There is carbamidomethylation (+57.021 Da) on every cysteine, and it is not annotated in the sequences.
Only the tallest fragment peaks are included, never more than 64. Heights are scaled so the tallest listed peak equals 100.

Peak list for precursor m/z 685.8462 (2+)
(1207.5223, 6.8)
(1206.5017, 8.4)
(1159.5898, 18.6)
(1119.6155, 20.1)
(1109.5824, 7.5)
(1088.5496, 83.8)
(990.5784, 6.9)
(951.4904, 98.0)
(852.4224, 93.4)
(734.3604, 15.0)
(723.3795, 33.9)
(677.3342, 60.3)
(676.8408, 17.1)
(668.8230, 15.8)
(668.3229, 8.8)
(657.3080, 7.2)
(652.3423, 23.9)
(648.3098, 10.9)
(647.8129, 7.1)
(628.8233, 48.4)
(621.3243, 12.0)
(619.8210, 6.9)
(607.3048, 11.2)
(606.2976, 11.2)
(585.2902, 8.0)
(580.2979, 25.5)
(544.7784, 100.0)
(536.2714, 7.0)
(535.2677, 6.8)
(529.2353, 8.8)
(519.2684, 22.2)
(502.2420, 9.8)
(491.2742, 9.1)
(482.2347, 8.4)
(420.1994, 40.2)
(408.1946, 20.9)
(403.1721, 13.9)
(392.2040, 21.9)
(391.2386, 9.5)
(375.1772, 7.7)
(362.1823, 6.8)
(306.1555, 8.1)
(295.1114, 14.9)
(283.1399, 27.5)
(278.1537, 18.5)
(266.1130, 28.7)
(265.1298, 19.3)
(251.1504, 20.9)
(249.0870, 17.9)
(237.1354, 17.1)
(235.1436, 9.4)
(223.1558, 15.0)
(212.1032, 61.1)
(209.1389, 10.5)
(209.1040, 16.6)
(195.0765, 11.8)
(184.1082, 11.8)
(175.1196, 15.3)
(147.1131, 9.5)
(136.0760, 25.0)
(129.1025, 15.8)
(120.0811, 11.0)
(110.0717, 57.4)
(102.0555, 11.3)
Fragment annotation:
ion	m/z
y10++	544.7784
y9	951.4904
y8	852.4224
y10	1088.5496
b2	212.1032
precursor-NH3++	677.3342
imm H	110.0717
y12++	628.8233
b4	420.1994
y7	723.3795
b3-NH3	266.1130
b3	283.1399
y11++	580.2979
imm Y	136.0760
y6	652.3423
b5	519.2684
a4	392.2040
b3-H2O	265.1298
y11	1159.5898
internal-HV	237.1354
precursor-H2O++	676.8408
internal-AH	209.1040
y1	175.1196
b4-NH3	403.1721
a2	184.1082
b2-NH3	195.0765
imm E	102.0555
b6	648.3098
internal-HV-CO	209.1389
b5-NH3	502.2420
a5	491.2742
y4	482.2347
internal-PAH	306.1555
y12-H2O++	619.8210
First choice: NPAHVEAGLYGSR, almost certain
Modified residues: none
Elemental formula: C59H91N19O19
Precursor mass error: +2.9 ppm
Backbone bonds with an ion: 9 of 12
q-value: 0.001
Specificity: one end was not made by the enzyme

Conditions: Organism of origin: Mus musculus. Recorded for this sample: genotype: wild type; health: healthy. Enzymatic digestion was performed using trypsin. Run on Q Exactive HF-X, fragmented with HCD.